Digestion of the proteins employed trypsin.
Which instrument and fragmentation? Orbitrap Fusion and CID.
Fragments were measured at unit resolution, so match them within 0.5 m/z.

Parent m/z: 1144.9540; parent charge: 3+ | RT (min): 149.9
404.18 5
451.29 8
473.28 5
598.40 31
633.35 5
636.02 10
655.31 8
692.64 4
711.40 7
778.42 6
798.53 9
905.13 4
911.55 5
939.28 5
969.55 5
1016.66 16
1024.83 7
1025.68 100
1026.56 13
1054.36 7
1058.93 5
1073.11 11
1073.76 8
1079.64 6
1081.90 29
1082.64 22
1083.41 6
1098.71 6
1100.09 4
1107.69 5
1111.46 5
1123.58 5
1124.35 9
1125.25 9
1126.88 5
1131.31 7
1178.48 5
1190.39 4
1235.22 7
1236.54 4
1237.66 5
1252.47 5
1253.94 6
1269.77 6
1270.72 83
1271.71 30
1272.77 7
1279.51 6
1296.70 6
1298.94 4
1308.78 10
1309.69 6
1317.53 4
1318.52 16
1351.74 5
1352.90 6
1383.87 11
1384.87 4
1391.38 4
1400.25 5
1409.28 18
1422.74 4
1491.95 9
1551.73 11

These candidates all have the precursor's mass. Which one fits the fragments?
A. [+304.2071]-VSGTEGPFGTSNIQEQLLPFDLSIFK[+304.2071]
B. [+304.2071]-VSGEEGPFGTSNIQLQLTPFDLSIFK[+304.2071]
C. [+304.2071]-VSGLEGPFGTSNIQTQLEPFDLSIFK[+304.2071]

A = [+304.2071]-VSGTEGPFGTSNIQEQLLPFDLSIFK[+304.2071].

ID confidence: 0.99
Explained peaks: 1025.68 = b17 2+ | 1270.72 = y8 | 598.40 = y2 | 1271.71 = y8 13C | 1081.90 = b18 2+ | 1409.28 = b24-H2O 2+ | 1016.66 = b17-H2O 2+ | 1318.52 = b22 2+ | 1026.56 = y6 | 1551.73 = b13 | 1073.11 = b18-H2O 2+ | 1383.87 = y9 | 636.02 = y8 2+ | 798.53 = y4 | 1491.95 = b25 2+ | 451.29 = y1 | 711.40 = y3 | 1079.64 = b8 | 1098.71 = y16 2+ | 1296.70 = a11 | 778.42 = b5 | 404.18 = b1 | 1237.66 = b10 | 911.55 = y5 | 473.28 = b2-H2O | 1384.87 = y9 13C | 905.13 = b15 2+